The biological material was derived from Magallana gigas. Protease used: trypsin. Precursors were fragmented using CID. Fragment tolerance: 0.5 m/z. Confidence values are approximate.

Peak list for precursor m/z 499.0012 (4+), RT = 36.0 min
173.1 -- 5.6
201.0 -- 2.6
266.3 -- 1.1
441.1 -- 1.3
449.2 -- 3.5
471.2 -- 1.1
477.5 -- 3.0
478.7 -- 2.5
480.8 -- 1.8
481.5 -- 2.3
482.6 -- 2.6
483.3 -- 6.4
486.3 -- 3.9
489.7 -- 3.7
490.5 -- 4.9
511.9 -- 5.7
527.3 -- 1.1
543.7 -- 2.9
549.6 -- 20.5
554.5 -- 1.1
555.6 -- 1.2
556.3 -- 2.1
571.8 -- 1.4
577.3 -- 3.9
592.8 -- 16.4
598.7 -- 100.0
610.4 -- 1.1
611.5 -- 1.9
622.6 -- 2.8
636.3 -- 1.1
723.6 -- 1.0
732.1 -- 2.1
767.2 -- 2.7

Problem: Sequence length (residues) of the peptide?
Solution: It contains 17 residues.

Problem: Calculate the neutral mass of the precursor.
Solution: Neutral mass: 1991.976 Da; formula: (m/z − 1.00728) × 4.

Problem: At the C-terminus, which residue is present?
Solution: Lysine, i.e. K.

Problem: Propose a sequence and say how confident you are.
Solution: SLM(ox)LSSHNFGEKDLDRK, 99%

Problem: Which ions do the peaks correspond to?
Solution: 173.1 = a2; 201.0 = b2; 549.6 = y14+++; 592.8 = y15-NH3+++ or y15-H2O+++; 598.7 = y15+++; 732.1 = b13++; 767.2 = y13++

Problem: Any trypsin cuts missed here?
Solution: Missed cleavages: 2; C-terminal to K12 and R16.

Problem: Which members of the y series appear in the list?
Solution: y13, y14 and y15.